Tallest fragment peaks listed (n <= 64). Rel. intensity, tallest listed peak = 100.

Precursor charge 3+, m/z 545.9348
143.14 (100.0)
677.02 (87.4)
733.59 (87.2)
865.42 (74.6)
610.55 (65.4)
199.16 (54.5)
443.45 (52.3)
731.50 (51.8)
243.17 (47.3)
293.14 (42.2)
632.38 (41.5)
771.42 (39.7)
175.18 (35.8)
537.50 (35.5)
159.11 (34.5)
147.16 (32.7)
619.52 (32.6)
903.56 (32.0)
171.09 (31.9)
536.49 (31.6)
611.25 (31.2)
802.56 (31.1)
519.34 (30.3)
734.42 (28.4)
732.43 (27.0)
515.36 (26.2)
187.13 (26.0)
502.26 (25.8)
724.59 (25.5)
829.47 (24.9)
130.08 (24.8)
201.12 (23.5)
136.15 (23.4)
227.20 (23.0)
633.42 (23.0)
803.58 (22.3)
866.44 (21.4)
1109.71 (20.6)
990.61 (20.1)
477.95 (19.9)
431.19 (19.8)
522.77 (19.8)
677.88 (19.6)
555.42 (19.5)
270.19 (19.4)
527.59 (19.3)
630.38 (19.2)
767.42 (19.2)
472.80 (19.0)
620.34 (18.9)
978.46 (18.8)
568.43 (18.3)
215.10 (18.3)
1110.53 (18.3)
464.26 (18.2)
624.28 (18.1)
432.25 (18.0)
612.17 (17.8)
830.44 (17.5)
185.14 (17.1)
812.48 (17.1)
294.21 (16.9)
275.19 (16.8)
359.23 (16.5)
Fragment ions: 175.18 [y1], 201.12 [y3 2+], 515.36 [y4], 630.38 [y5], 767.42 [y6], 1109.71 [y8], 555.42 [y8 2+], 619.52 [y9 2+], 677.02 [y10 2+], 733.59 [y11 2+], 171.09 [b2], 731.50 [b12 2+], 270.19 [y2-H2O], 143.14 [a2], 1110.53 [y8 13C]
Possible sequences:
1) AVIDQC(nem)NHDNILR (secure, 99%)
Chemical formula: C68H110N22O23S; Monoisotopic mass: 1634.7835 Da; Share of listed intensity explained: 30%; Cleavages seen: 9 of 12; Source protein: Integrin alpha-2 (ITGA2, P17301); Position in protein: 294-306; Organism: Homo sapiens; Observed mass: 1634.783 Da

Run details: The study covers Homo sapiens and Mus musculus. Sample details: extract: in-gel tryptic digest. Protease for the digest: trypsin. Instrument = Orbitrap Fusion Lumos; fragmentation = HCD. Fragment tolerance: 0.5 m/z.